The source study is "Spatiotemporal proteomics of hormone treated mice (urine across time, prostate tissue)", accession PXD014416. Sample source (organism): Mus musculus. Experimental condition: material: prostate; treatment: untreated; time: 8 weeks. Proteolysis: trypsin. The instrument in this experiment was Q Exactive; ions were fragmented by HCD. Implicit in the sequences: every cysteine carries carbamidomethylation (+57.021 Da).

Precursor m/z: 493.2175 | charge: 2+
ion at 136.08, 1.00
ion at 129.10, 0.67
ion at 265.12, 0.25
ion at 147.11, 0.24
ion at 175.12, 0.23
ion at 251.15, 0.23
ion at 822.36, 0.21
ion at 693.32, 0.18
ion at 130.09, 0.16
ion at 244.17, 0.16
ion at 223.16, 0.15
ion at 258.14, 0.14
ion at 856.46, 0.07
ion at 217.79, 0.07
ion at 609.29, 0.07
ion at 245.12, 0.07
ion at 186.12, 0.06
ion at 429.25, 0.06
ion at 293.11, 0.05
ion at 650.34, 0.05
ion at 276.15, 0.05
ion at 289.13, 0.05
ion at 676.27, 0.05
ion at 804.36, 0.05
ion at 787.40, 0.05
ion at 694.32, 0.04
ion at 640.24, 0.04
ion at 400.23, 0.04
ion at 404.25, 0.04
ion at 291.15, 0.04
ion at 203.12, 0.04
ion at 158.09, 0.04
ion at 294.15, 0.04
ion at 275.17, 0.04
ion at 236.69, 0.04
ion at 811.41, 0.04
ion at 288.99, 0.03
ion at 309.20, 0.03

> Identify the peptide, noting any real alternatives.
YEECKEK [0.99]

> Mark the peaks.
129.10 y1-H2O | 130.09 y1-NH3 | 136.08 Y immonium | 147.11 y1 | 258.14 y2-H2O | 265.12 a2 | 276.15 y2 | 289.13 internal-CK | 293.11 b2 | 404.25 y3 | 693.32 y5 | 804.36 y6-H2O | 822.36 y6

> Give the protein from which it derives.
Eukaryotic peptide chain release factor GTP-binding subunit ERF3B (Gspt2, Q149F3), residues 367 to 373; number of other genes with the same peptide: 1.